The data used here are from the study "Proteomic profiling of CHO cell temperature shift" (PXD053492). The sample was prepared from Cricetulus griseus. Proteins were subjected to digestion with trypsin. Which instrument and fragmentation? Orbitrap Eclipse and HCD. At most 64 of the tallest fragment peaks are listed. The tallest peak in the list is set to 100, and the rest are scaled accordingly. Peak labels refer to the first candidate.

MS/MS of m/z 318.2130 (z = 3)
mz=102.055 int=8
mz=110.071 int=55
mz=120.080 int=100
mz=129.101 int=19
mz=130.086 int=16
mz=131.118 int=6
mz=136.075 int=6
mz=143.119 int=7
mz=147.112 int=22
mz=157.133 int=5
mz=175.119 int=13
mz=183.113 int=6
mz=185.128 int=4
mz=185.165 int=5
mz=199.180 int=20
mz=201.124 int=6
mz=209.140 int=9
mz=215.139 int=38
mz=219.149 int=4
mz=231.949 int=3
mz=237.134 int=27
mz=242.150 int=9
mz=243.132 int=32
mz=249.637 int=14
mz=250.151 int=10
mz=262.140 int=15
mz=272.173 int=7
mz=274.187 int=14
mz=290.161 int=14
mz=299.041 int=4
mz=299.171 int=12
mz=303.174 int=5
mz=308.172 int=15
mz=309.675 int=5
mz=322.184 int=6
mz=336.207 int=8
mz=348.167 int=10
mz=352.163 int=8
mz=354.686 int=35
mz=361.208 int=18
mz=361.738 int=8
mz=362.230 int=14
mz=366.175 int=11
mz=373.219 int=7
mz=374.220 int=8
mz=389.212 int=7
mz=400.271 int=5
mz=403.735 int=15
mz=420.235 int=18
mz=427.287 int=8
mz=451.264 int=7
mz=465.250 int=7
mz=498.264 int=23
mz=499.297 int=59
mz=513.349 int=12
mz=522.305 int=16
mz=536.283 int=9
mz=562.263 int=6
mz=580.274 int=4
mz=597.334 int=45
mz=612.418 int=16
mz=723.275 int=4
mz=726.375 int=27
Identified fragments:
  175.119 y(1)+
  185.165 a(2)+
  272.173 y(2)+
  362.230 y(6)-NH3++
  400.271 y(3)+
  427.287 y(7)++
  513.349 y(4)+
  612.418 y(5)+
Best candidate: VLQVLKPR, 90%
Modified residues: none | Chemical formula: C44H81N13O10 | Precursor error: -6.0 ppm | Intensity explained: 8% | From protein: Glycerophosphodiester phosphodiesterase 1 (Gde1, G3ICV9) | Location: 55-62 | Protein's organism: Cricetulus griseus | Observed mass: 951.617 Da
Further peaks fit a co-eluting peptide: ILEVHVDK, 3+, precursor 318.19. Ions: y(1)+ 147.112, y(2)+ 262.140, y(3)+ 361.208, y(4)+ 498.264, y(5)+ 597.334, y(6)+ 726.375